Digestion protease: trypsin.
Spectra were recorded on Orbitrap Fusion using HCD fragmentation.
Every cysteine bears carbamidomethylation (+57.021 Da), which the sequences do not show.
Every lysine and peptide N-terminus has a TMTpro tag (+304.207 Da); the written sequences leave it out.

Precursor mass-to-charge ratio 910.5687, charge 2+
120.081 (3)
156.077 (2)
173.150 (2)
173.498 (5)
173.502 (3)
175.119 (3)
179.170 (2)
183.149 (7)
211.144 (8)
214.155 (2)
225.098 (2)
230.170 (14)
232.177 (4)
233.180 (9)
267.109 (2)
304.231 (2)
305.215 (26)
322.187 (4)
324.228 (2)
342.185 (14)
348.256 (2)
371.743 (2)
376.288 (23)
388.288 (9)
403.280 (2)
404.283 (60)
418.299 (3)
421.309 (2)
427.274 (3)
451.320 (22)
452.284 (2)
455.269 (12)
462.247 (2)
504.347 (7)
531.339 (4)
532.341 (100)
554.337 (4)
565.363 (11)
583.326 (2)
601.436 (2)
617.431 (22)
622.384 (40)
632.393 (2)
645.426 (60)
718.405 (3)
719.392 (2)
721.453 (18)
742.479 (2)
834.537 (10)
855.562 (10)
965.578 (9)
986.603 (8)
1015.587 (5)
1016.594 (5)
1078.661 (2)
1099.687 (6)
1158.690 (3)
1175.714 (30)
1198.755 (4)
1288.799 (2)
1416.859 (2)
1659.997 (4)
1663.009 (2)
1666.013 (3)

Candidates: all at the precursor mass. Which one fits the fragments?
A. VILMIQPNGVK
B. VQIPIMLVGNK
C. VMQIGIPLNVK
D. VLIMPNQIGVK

B (VQIPIMLVGNK). Matches (b and y ions) = 5 for A, 18 for B, 3 for C and 3 for D.

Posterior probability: 0.99
Fragment assignments:
- b_2, 532.341
- b_1, 404.283
- b_3, 645.426
- y_3, 622.384
- y_8, 1175.714
- whole tag, 305.215
- a_1, 376.288
- a_3, 617.431
- y_1, 451.320
- y_4, 721.453
- internal PIM, 342.185
- internal IPIM, 455.269
- y_2, 565.363
- b_5, 855.562
- y_5, 834.537
- y_6, 965.578
- b_6, 986.603
- internal IP, 211.144
- a_2, 504.347
- internal IP-28, 183.149
- b_7, 1099.687
- b_8, 1198.755
- internal PIMLV, 554.337
- y_8-17, 1158.690
- y_9, 1288.799
- internal QIPI, 452.284
- b_4, 742.479
- y_10, 1416.859
- internal IPI, 324.228
- y_7, 1078.661